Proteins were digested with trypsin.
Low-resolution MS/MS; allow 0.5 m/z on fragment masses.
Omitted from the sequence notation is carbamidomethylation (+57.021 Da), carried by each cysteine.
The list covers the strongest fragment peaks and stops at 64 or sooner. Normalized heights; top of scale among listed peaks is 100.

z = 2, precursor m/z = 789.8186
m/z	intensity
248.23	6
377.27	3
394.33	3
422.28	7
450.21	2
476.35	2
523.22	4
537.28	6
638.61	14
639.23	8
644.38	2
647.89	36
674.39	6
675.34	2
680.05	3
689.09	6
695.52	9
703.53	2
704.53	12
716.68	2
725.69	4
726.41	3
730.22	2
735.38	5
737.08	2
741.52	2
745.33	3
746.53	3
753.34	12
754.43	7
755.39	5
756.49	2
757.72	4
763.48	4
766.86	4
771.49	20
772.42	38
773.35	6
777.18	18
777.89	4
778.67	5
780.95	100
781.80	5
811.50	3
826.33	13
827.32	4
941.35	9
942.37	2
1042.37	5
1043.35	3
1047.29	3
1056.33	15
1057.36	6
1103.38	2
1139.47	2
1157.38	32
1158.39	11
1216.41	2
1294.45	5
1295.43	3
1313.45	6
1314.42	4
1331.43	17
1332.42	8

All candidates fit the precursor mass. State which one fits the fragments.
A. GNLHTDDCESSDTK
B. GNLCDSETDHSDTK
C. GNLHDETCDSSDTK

Option A.

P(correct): 99%
Labelled peaks:
248.23,y2
394.33,a4
422.28,b4
450.21,y4
523.22,b5
537.28,y5
639.23,y11-H2O++ or y11-NH3++
647.89,y11++
695.52,y12-H2O++
704.53,y12++
735.38,b7-H2O
753.34,b7
754.43,b7 13C
780.95,prec-H2O++
826.33,y7
827.32,y7 13C
941.35,y8
942.37,y8 13C
1042.37,b9
1043.35,b9 13C
1056.33,y9
1057.36,y9 13C
1139.47,y10-H2O
1157.38,y10
1158.39,y10 13C
1216.41,b11
1294.45,y11
1295.43,y11 13C
1313.45,b12-H2O
1331.43,b12
1332.42,b12 13C